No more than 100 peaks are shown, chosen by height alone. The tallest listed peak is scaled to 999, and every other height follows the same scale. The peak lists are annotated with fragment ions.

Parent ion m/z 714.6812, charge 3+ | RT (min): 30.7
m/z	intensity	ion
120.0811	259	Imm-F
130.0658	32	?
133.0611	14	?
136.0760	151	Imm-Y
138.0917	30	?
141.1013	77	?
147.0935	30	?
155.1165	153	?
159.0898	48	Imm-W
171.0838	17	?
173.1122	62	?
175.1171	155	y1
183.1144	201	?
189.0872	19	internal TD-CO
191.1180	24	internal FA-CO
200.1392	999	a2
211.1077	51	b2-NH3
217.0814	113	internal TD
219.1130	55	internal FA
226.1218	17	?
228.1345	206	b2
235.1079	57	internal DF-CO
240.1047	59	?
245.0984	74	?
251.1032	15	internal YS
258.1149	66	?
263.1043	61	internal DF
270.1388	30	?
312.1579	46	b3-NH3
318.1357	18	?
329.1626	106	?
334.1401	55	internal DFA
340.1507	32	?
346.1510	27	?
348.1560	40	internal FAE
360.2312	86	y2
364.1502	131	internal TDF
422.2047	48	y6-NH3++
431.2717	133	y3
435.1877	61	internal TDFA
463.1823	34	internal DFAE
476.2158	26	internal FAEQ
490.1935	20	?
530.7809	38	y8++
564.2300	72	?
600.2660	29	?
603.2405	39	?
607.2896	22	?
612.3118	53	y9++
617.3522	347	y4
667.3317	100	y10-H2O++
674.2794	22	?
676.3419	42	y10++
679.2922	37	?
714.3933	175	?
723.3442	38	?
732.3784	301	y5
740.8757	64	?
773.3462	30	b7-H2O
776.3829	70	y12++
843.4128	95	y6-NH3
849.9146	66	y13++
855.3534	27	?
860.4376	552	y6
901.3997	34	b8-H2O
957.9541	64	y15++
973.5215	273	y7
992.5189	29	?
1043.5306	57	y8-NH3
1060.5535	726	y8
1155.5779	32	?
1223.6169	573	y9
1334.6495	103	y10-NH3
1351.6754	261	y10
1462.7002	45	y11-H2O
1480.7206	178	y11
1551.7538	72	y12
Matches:
  NLTDFAEQYSIQDWAK(+57.02)R - fairly high, 90%
Mods: carbamidomethylation on K16 | Formula: C95H140N26O31 | Explained intensity: 81% | Cleavages seen: 14 of 16 | From protein: Apolipoprotein B-100 (APOB, P04114) | Location: 2560-2576 | Species: Homo sapiens | Precursor neutral mass: 2141.022 Da

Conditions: Species sampled: Homo sapiens. Sample details: material: amniotic fluid. Proteins were subjected to digestion with trypsin. The mass spectrometer used for acquisition was Orbitrap Exploris 480.